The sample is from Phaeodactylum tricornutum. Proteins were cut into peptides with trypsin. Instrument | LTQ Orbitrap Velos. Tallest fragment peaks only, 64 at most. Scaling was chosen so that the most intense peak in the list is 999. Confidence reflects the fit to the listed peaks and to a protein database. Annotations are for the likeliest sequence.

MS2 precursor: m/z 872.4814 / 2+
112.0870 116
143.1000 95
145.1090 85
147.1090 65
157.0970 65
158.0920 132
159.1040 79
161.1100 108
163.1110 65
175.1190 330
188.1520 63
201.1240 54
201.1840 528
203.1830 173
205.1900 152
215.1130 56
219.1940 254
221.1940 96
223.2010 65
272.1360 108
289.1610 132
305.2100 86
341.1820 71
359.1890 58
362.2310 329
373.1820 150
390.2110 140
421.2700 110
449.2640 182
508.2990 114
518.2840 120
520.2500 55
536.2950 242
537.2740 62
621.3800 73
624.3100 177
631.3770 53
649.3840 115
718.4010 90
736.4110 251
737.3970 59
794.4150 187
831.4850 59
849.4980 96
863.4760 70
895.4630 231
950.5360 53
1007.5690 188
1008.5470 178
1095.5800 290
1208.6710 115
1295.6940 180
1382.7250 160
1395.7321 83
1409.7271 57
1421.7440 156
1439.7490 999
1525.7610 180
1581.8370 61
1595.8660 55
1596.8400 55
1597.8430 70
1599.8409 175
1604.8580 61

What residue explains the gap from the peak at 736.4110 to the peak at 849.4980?
Taking the difference yields 113.0870, in agreement with leucine or isoleucine (L/I), residue mass 113.0841.

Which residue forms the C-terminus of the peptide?
That is arginine (R).

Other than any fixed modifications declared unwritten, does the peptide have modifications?
Yes, it has an iTRAQ 8-plex tag on the N-terminus.

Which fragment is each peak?
175.1190 = y1 +R, 289.1610 = y3 +GG, 390.2110 = y4 +T, 537.2740 = y5 +F, 624.3100 = y6 +S, 737.3970 = y7 +I, 794.4150 = y8 +G, 895.4630 = y9 +T, 1008.5470 = y10 +L, 1095.5800 = y11 +S, 1208.6710 = y12 +L, 1295.6940 = y13 +S, 1382.7250 = y14 +S, 362.2310 = b1 +[iTRAQ8plex]-G, 449.2640 = b2 +S, 536.2950 = b3 +S, 649.3840 = b4 +L, 736.4110 = b5 +S, 849.4980 = b6 +L, 950.5360 = b7 +T, 1007.5690 = b8 +G, 158.0920 = y1-NH3, 215.1130 = y2-NH3, 272.1360 = y3-NH3, 373.1820 = y4-NH3, 520.2500 = y5-NH3, 518.2840 = b3-H2O, 631.3770 = b4-H2O, 718.4010 = b5-H2O, 831.4850 = b6-H2O, 421.2700 = a2, 508.2990 = a3, 863.4760 = p-H2O²⁺, 201.1240 = SL internal, 112.0870 = immonium R-NH3, 305.2100 = intact tag

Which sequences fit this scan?
[iTRAQ8plex]-GSSLSLTGISFTGGR
Reliability: 99%

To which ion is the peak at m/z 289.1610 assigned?
The peak at m/z 289.1610 is the ion y3, which here means the last 3 residues (GGR), charge 1+.

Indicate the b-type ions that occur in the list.
b1, b2, b3, b4, b5, b6, b7 and b8.

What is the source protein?
Uncharacterized protein (PTTT1_LOCUS29582, A0A8J9TPW9), residues 160 to 174.

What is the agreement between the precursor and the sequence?
The m/z should be 872.4808 in theory, so the error is +0.7 ppm.